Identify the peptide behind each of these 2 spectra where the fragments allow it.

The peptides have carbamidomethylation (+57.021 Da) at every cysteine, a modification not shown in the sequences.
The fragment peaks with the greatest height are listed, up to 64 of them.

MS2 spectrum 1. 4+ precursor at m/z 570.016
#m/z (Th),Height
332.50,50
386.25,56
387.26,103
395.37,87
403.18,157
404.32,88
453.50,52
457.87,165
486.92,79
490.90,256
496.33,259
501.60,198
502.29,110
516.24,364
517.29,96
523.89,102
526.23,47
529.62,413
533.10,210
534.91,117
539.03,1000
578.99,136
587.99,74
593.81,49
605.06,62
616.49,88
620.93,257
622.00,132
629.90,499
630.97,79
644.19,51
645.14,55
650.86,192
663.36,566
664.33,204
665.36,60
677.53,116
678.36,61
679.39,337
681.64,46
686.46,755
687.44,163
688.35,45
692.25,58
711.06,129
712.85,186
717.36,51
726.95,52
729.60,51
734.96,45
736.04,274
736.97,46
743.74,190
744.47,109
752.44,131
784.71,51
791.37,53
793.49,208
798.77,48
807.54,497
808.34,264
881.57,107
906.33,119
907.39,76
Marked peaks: 403.18 [y3-NH3+], 457.87 [b12++], 501.60 [b13++], 529.62 [b14++], 686.46 [b8+], 687.44 [b8+ isotope], 692.25 [y7+], 711.06 [y16++], 793.49 [b20++]
Candidates, best first:
1) SSLRAGGGGGGGSGGGGPVCGASGLCK 60%
Observed mass: 2276.035 Da

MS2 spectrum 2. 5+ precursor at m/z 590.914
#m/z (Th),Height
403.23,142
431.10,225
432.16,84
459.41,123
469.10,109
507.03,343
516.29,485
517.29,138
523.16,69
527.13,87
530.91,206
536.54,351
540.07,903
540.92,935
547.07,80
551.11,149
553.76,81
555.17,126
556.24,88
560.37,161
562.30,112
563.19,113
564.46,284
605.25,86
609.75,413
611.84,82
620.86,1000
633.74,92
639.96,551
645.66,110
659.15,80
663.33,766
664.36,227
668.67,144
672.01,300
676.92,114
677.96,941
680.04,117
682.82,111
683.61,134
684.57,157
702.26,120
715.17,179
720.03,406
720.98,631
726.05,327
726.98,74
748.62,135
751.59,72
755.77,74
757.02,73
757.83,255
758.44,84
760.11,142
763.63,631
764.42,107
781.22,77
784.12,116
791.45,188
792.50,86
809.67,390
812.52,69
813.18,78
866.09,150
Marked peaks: 403.23 [y4+], 507.03 [b13+++], 516.29 [y5+], 517.29 [y5+ isotope], 540.07 [b14+++], 620.86 [b16+++], 639.96 [b17+++], 663.33 [y6+], 664.36 [y6+ isotope], 677.96 [b18+++], 720.98 [b19+++], 760.11 [b13++], 763.63 [b20+++], 791.45 [y7+], 792.50 [y7+ isotope], 809.67 [b14++], 812.52 [b21+++], 866.09 [b15++]
Candidates, best first:
1) SRIQVRLGEHNIDVLEGNEQFINAAK 90%
Molecular formula: C127H208N40O41
Explained intensity: 51%
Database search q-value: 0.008
Observed mass: 2949.534 Da

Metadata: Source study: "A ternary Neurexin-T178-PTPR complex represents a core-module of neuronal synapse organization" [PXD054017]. The study covers Mus musculus and Rattus norvegicus. Multi-epitope affinity purifications with many antibodies against synaptic proteins, using solubilized mouse brain membranes, were analysed by label-free MS to map trans-synaptic protein networks; IgG and target-knockout APs serve as negative controls. Knockdown of the tetraspanin T178B in cultured neurons tested its role in the Neurexin-T178-PTPR core module. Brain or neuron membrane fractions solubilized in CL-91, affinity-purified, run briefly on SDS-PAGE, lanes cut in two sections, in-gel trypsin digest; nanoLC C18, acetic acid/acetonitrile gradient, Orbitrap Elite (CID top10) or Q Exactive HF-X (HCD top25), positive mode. Digestion protease: trypsin. The experiment used CID for fragmentation. Low-resolution MS/MS; allow 0.5 m/z on fragment masses.